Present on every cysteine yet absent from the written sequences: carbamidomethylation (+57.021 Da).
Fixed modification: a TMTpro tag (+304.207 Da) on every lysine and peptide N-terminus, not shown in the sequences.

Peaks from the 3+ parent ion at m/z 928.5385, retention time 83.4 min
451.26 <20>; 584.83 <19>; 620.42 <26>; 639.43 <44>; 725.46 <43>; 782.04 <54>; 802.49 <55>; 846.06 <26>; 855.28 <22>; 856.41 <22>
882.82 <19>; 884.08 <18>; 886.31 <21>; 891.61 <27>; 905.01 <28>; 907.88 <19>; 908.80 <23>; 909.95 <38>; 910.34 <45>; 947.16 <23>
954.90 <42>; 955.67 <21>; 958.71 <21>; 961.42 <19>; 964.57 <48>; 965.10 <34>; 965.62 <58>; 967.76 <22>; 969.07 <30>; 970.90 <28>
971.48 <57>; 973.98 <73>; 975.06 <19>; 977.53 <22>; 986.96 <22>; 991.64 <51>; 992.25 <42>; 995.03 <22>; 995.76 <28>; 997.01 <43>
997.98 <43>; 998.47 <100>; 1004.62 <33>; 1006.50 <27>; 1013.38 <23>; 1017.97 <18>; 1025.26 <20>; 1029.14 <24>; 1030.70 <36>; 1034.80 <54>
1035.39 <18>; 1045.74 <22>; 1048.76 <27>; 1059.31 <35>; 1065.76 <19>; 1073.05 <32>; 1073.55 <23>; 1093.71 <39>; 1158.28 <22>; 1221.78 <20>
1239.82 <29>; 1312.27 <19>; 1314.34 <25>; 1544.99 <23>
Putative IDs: {"KWTGSAPILQQYYSTK": "almost certain, 99%"}
Precursor error: +3.5 ppm
Neutral mass: 2782.594 Da
Termini: one end was not made by the enzyme
Ions assigned: 965.62 = y5, 802.49 = y4, 782.04 = b9++, 991.64 = b12++, 910.34 = b11++, 639.43 = y3, 725.46 = b8++, 1093.71 = y6, 1073.05 = b13++, 1239.82 = b6, 620.42 = b6++, 846.06 = b10++, 1544.99 = y10 or b9-H2O, 1158.28 = b15-H2O++, 1221.78 = y7 or b6-H2O, 451.26 = y1, 584.83 = b5++

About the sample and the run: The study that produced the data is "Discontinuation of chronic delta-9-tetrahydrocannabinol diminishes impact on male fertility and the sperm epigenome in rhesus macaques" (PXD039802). The origin of the sample is Macaca mulatta. The sample: run type: fraction series; material: seminal fluid; mixed conditions: pre-THC, moderate THC, heavy THC and post-discontinuation samples plus pooled reference. Protease: trypsin. Run on Orbitrap Fusion. Expect fragment mass errors of up to 0.5 m/z.